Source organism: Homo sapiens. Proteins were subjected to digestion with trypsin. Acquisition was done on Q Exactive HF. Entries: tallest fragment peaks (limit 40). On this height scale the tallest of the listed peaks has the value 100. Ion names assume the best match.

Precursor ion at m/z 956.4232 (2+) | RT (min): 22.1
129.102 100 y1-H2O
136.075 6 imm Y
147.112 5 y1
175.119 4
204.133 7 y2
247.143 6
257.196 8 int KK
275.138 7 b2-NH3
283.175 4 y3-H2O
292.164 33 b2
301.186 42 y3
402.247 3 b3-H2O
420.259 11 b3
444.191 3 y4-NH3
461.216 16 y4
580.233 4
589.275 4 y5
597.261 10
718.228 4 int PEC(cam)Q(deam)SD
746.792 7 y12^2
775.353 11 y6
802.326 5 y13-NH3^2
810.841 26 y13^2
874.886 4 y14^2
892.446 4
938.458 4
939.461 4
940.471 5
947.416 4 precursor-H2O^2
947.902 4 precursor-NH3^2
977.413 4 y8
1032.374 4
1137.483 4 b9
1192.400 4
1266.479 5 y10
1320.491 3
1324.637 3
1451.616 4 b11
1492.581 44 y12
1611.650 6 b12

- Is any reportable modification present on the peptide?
  Yes, as follows: carbamidomethylation on C6, deamidation on Q7 and carbamidomethylation on C12.

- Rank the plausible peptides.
  1. YKKPEC(cam)Q(deam)SDWQC(cam)PGK (confidence 99%)

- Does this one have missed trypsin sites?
  Missed after K2; count 1.

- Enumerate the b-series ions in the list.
  b2, b3, b9, b11 and b12.

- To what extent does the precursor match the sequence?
  Theoretical m/z 956.4218; mass error +1.4 ppm.